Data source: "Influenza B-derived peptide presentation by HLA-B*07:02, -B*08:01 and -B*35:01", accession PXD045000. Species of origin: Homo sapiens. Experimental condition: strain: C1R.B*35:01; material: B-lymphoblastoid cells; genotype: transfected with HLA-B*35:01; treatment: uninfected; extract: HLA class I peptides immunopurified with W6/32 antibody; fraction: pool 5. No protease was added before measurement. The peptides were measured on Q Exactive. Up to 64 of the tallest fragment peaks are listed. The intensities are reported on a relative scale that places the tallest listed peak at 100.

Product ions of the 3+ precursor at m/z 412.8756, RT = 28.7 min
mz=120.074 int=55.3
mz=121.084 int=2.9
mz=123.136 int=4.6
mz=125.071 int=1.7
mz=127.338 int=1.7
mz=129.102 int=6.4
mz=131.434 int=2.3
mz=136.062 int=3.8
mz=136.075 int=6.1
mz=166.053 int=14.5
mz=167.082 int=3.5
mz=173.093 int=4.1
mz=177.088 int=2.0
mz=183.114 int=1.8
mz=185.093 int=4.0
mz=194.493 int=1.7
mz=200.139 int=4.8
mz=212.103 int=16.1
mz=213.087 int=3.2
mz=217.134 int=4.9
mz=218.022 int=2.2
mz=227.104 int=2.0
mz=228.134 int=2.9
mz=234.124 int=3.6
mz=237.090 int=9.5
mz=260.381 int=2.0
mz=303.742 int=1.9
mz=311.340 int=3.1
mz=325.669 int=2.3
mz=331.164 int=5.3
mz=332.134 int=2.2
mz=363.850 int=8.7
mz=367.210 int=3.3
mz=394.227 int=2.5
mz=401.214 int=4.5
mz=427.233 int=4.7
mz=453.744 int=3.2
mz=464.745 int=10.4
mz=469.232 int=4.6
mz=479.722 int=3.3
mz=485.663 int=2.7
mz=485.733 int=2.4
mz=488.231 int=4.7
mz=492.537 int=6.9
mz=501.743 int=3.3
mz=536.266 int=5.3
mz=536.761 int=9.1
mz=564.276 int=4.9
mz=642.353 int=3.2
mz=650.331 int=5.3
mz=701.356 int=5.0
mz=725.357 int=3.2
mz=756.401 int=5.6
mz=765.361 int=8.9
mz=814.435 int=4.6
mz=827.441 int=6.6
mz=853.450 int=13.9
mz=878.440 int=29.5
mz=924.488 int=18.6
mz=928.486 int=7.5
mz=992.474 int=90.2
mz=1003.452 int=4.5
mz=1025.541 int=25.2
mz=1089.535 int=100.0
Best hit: FPNIDREKAM(ox) (99%)
PTMs: oxidation on M10 | Mass error: +6.5 ppm | Share of listed intensity explained: 60% | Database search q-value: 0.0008 | Protein match: Cytoplasmic dynein 1 heavy chain 1 (DYNC1H1, Q14204) | Residues: 2858-2867 | Taxon: Homo sapiens
Ion assignments: 166.053 (y1), 173.093 (y2-CH4SO), 200.139 (internal-KA), 212.103 (internal-PN), 217.134 (a2), 228.134 (internal-NI), 237.090 (y2), 325.669 (y5 2+), 363.850 (y9 3+), 488.231 (y8-NH3 2+), 536.266 (y9-H2O 2+), 536.761 (y9-NH3 2+), 650.331 (y5), 701.356 (y6-CH4SO), 725.357 (internal-PNIDRE), 765.361 (y6), 878.440 (y7), 928.486 (y8-CH4SO), 992.474 (y8), 1025.541 (y9-CH4SO), 1089.535 (y9)